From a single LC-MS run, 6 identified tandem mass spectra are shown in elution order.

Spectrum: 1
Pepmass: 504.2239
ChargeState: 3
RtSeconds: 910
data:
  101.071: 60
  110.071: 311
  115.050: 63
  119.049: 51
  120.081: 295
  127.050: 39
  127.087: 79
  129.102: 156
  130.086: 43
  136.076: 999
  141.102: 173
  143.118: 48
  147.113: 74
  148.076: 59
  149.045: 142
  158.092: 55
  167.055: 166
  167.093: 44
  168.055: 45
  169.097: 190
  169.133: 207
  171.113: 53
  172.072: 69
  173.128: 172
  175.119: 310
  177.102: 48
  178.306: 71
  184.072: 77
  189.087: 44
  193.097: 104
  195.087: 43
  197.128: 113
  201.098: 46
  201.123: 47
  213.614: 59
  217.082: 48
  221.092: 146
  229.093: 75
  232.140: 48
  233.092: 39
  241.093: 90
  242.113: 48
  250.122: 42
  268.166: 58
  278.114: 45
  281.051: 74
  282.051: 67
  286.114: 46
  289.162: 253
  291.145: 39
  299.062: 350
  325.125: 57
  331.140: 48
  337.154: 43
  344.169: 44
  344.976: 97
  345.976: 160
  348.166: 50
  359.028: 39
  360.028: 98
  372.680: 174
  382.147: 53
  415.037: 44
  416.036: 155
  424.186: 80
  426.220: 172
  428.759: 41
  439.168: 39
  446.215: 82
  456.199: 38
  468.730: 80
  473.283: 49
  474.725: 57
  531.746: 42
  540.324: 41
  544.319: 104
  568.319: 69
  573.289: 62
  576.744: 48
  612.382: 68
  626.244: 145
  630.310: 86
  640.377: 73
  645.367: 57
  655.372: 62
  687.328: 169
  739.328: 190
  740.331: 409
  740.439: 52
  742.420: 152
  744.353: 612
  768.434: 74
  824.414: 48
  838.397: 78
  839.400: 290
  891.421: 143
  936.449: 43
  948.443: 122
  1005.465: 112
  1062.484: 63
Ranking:
#1 YGGGGGGGGFGGGFHGGR (99%)
Molecular formula: C65H87N23O20 | Error: +0.1 ppm | From protein: Uncharacterized protein (O3P69_006056, A0AAW0U7Y3) | Position in protein: 199-216 | Measured neutral mass: 1509.650 Da
Annotated peaks: 136.076 [Imm-Y], 744.353 [y(8)], 110.071 [Imm-H], 175.119 [y(1)], 120.081 [Imm-F], 289.162 [y(3)], 372.680 [y(8)^2], 426.220 [y(4)], 687.328 [y(7)], 221.092 [b(2)], 891.421 [y(9)], 948.443 [y(10)], 1005.465 [y(11)], 193.097 [a(2)], 630.310 [y(6)], 446.215 [y(9)^2], 229.093 [int GGGG], 172.072 [int GGG], 1062.484 [y(12)], 115.050 [int GG], 573.289 [y(5)], 213.614 [y(4)^2], 474.725 [y(10)^2], 158.092 [y(1)-NH3], 232.140 [y(2)], 278.114 [b(3)], 167.093 [int HG-CO], 344.169 [y(7)^2], 195.087 [int HG], 531.746 [y(12)^2], 250.122 [a(3)]

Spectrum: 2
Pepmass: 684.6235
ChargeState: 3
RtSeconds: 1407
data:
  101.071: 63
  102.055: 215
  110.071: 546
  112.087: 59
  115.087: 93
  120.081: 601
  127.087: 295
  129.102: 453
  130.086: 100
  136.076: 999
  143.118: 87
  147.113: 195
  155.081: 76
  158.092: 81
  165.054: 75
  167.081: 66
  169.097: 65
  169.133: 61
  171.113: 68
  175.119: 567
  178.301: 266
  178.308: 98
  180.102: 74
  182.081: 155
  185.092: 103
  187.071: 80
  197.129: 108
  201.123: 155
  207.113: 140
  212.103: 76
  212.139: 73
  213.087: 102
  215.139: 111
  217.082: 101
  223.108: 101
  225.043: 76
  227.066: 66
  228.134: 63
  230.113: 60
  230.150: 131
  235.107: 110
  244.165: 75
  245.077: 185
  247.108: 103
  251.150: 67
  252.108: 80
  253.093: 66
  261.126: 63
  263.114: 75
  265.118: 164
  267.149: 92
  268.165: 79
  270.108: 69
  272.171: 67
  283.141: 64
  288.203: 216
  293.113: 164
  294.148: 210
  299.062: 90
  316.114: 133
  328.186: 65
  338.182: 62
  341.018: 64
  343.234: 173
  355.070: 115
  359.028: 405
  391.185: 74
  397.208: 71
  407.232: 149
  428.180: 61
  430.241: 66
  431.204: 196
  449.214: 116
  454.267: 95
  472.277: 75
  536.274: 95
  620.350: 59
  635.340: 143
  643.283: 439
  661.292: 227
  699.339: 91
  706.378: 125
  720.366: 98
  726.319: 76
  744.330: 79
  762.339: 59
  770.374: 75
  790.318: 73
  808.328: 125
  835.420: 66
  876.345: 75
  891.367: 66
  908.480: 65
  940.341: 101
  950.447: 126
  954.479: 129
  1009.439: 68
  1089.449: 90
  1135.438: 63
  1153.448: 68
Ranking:
#1 EYRPDM[Oxidation]TEDEAYELM[Oxidation]K (99%)
Molecular formula: C86H130N20O34S2 | Error: -0.6 ppm | From protein: Proteasome subunit beta (O3P69_002124, A0AAW0V606) | Position in protein: 197-212 | Measured neutral mass: 2050.849 Da
Annotated peaks: 136.076 [Imm-Y], 129.102 [y(1)-H2O], 643.283 [b(5)-H2O], 661.292 [b(5)], 102.055 [a(1)], 294.148 [y(2)], 431.204 [b(3)-H2O], 147.113 [y(1)], 343.234 [y(3)-CH4SO], 293.113 [b(2)], 265.118 [a(2)], 407.232 [y(3)], 635.340 [y(5)-CH4SO], 316.114 [int DEA], 230.150 [y(2)-CH4SO], 950.447 [y(8)-CH4SO], 706.378 [y(6)-CH4SO], 808.328 [b(6)], 449.214 [b(3)], 130.086 [y(1)-NH3], 536.274 [y(4)], 699.339 [y(5)], 1089.449 [b(9)-CH4SO], 744.330 [b(6)-CH4SO], 770.374 [y(6)], 472.277 [y(4)-CH4SO], 790.318 [b(6)-H2O], 1153.448 [b(9)], 891.367 [b(7)-H2O], 835.420 [y(7)-CH4SO], 1135.438 [b(9)-H2O], 112.087 [Imm-R-NH3]

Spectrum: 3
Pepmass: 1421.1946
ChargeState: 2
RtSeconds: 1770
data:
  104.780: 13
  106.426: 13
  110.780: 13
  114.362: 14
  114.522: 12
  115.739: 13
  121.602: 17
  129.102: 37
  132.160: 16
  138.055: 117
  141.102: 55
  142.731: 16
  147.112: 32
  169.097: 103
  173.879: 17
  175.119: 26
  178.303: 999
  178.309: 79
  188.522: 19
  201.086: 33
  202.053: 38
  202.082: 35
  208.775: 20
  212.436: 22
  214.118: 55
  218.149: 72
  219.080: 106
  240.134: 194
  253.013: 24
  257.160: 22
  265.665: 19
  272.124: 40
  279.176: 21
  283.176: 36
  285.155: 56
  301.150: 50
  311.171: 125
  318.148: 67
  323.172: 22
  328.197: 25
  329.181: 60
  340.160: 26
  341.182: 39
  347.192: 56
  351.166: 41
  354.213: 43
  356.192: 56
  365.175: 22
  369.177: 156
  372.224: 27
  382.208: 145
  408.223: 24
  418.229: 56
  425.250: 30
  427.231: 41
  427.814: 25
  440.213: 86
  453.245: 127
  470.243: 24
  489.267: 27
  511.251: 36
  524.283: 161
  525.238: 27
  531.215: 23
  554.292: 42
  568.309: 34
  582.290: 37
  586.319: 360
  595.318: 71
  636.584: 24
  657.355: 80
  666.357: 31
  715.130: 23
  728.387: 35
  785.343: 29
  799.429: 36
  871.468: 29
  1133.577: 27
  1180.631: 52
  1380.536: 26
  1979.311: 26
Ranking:
#1 AM[Oxidation]VSNVGSGVSSGGGGGAAAAPAAAAAAAPAAEAK (90%)
Molecular formula: C116H193N37O44S | Error: +0.8 ppm | From protein: Large ribosomal subunit protein P1 (O3P69_014811, A0AAW0TY79) | Position in protein: 58-92 | Measured neutral mass: 2840.375 Da
Annotated peaks: 586.319 [y(6)], 240.134 [int AAP], 369.177 [int PAAE], 382.208 [int PAAAA], 453.245 [int PAAAAA], 311.171 [int AAAP], 219.080 [b(2)], 440.213 [int PAAEA], 657.355 [y(7)], 218.149 [y(2)], 318.148 [b(3)], 329.181 [y(3)-H2O], 347.192 [y(3)], 285.155 [int AAAA], 418.229 [y(4)], 214.118 [int AAA], 1180.631 [y(14)], 301.150 [int VSN], 554.292 [b(6)-CH4SO], 272.124 [int AAE], 341.182 [b(4)-CH4SO], 129.102 [y(1)-H2O], 799.429 [y(9)], 728.387 [y(8)], 202.082 [int GSG], 568.309 [y(6)-H2O], 147.112 [y(1)], 489.267 [y(5)]

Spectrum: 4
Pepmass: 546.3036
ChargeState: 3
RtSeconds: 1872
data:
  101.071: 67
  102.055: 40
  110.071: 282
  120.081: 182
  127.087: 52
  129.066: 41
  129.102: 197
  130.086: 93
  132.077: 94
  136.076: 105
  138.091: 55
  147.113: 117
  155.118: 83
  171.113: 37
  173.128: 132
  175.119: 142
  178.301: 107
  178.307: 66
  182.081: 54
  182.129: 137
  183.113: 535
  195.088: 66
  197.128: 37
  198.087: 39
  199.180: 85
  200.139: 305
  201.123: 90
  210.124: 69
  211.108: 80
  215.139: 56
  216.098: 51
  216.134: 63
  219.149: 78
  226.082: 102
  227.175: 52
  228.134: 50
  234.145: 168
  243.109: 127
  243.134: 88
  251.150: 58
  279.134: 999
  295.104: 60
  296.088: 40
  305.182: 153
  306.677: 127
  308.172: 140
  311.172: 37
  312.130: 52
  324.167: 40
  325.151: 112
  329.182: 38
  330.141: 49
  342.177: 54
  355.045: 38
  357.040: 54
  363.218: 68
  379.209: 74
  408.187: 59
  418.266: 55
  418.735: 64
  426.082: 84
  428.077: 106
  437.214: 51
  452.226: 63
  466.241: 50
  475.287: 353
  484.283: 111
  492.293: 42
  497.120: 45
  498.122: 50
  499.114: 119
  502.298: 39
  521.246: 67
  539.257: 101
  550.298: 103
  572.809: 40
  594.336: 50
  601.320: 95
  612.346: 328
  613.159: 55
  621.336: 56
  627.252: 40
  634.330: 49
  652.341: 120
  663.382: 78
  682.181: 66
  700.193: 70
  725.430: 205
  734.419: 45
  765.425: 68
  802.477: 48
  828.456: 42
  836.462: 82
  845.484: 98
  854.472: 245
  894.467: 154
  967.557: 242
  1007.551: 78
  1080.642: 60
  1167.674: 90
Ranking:
#1 QVNQSLLELHGIASK (99%)
Molecular formula: C71H121N21O23 | Error: -3.3 ppm | Measured neutral mass: 1635.889 Da
Annotated peaks: 475.287 [y(5)], 612.346 [y(6)], 200.139 [a(2)], 110.071 [Imm-H], 854.472 [y(8)], 967.557 [y(9)], 725.430 [y(7)], 129.102 [y(1)-H2O], 234.145 [y(2)], 894.467 [b(8)-H2O], 305.182 [y(3)], 308.172 [int LHG], 243.109 [int NQ], 306.677 [y(6)^2], 652.341 [b(6)-H2O], 147.113 [y(1)], 325.151 [b(3)-NH3], 484.283 [y(9)^2], 539.257 [b(5)-H2O], 601.320 [b(11)-H2O^2], 130.086 [y(1)-NH3], 201.123 [y(4)-NH3^2], 1167.674 [y(11)], 243.134 [int LE], 199.180 [int LL-CO], 836.462 [y(8)-H2O], 211.108 [b(2)-NH3], 1007.551 [b(9)-H2O], 379.209 [int HGIA], 210.124 [b(2)-H2O], 765.425 [b(7)-H2O], 363.218 [y(7)^2], 101.071 [a(1)], 195.088 [int HG], 418.735 [y(8)-H2O^2], 216.134 [y(2)-H2O], 452.226 [b(4)-H2O], 1080.642 [y(10)], 251.150 [int LH], 215.139 [int LE-CO], 418.266 [y(4)], 342.177 [b(3)], 312.130 [int NQS-H2O], 227.175 [int LL], 216.098 [int QS], 437.214 [int ELHG], 228.134 [b(2)], 594.336 [y(6)-H2O], 330.141 [int NQS], 324.167 [b(3)-H2O], 102.055 [Imm-E], 572.809 [b(10)-H2O^2], 198.087 [int QS-H2O], 329.182 [int QSL], 311.172 [int QSL-H2O], 171.113 [int GI]

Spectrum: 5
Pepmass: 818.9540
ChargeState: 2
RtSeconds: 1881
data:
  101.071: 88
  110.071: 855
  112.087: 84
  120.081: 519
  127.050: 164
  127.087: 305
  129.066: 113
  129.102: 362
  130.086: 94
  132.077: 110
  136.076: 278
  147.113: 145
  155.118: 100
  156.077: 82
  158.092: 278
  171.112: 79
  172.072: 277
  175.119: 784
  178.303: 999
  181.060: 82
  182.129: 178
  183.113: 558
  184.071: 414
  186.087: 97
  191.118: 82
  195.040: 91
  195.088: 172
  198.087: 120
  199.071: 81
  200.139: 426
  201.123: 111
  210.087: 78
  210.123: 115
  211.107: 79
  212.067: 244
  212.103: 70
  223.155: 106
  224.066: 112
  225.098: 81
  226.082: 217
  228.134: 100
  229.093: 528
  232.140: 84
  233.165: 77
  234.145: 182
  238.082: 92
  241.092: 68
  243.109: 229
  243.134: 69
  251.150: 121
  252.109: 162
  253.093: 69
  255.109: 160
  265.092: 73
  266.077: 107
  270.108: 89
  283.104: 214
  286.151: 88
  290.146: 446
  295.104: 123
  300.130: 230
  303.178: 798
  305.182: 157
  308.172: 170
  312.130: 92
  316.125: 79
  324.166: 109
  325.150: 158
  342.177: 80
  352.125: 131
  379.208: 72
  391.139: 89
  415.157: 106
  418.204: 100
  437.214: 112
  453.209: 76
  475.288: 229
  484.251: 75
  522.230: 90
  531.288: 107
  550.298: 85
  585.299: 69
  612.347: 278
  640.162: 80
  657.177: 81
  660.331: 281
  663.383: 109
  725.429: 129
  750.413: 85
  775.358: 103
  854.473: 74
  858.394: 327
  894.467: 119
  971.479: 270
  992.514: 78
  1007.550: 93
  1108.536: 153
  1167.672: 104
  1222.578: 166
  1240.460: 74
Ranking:
#1 QVNQSLLELHGIASK (99%)
Molecular formula: C71H121N21O23 | Error: -0.6 ppm | Measured neutral mass: 1635.893 Da
Annotated peaks: 110.071 [Imm-H], 200.139 [a(2)], 129.102 [y(1)-H2O], 612.347 [y(6)], 475.288 [y(5)], 234.145 [y(2)], 308.172 [int LHG], 325.150 [b(3)-NH3], 305.182 [y(3)], 147.113 [y(1)], 725.429 [y(7)], 894.467 [b(8)-H2O], 210.123 [b(2)-H2O], 437.214 [int ELHG], 324.166 [b(3)-H2O], 1167.672 [y(11)], 228.134 [b(2)], 130.086 [y(1)-NH3], 1007.550 [b(9)-H2O], 101.071 [a(1)], 342.177 [b(3)], 211.107 [b(2)-NH3], 453.209 [b(4)-NH3], 854.473 [y(8)], 379.208 [int HGIA]

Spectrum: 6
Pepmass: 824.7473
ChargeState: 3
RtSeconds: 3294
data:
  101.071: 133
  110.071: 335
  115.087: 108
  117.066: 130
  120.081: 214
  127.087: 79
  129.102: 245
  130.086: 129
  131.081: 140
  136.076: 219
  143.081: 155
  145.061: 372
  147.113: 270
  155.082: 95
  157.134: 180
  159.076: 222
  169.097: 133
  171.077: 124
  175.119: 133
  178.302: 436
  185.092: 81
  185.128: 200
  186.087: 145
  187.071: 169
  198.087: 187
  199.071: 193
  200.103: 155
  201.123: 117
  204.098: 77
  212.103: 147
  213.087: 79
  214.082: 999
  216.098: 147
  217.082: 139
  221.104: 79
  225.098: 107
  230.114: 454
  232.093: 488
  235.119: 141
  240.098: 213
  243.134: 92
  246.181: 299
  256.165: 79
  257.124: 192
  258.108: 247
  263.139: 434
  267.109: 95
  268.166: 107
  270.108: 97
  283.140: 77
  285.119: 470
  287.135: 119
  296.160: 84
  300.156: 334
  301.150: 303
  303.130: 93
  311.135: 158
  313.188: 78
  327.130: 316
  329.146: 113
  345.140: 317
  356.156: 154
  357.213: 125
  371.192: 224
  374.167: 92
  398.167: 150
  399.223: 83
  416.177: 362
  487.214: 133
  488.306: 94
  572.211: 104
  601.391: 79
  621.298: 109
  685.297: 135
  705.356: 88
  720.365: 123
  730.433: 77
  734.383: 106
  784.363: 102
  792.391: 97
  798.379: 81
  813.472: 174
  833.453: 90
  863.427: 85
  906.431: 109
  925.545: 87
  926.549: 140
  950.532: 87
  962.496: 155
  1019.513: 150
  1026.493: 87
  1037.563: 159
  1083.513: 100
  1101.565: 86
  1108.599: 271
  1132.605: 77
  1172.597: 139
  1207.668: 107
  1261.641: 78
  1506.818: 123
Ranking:
#1 SGSAADTQAIADIVASHM[Oxidation]ELLEVK (99%)
Molecular formula: C104H174N28O39S | Error: -0.5 ppm | From protein: Proteasome subunit beta (O3P69_017839, A0AAW0TIU8) | Position in protein: 79-102 | Measured neutral mass: 2471.220 Da
Annotated peaks: 214.082 [b(3)-H2O], 232.093 [b(3)], 285.119 [b(4)-H2O], 230.114 [int SAA], 145.061 [b(2)], 416.177 [int ADTQ], 110.071 [Imm-H], 300.156 [int IAD], 345.140 [int DTQ], 327.130 [int DTQ-H2O], 301.150 [int TQA], 246.181 [y(2)], 1108.599 [y(10)-CH4SO], 147.113 [y(1)], 258.108 [int AAD], 129.102 [y(1)-H2O], 371.192 [int AIAD], 198.087 [int GSA-H2O], 813.472 [y(7)-CH4SO], 1037.563 [y(9)-CH4SO], 356.156 [b(5)-H2O], 212.103 [int SAA-H2O], 216.098 [int GSA], 1172.597 [y(10)], 101.071 [Imm-Q], 117.066 [a(2)], 130.086 [y(1)-NH3], 357.213 [y(3)-H2O], 1506.818 [y(14)-CH4SO], 287.135 [int GSAA], 1207.668 [y(11)-CH4SO], 488.306 [y(4)], 303.130 [b(4)], 374.167 [b(5)], 833.453 [y(15)-H2O^2], 950.532 [y(8)-CH4SO], 1101.565 [y(9)], 399.223 [int ADIV], 798.379 [b(17)^2], 256.165 [int AIA], 601.391 [y(5)], 313.188 [int QAI], 283.140 [int TQA-H2O], 204.098 [a(3)], 730.433 [y(6)]

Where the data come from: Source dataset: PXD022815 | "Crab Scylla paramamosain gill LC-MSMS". The sample derives from Scylla paramamosain. Gill proteins extracted with 8 M urea and sonication, cleaned up, separated by SDS-PAGE in five fractions, in-gel trypsin digestion, fractions pooled; C18 nanoLC with 194 min gradient on Orbitrap Fusion Lumos, DDA HCD; MaxQuant LFQ. The proteins underwent trypsin digestion. Acquisition: HCD on Orbitrap Fusion Lumos.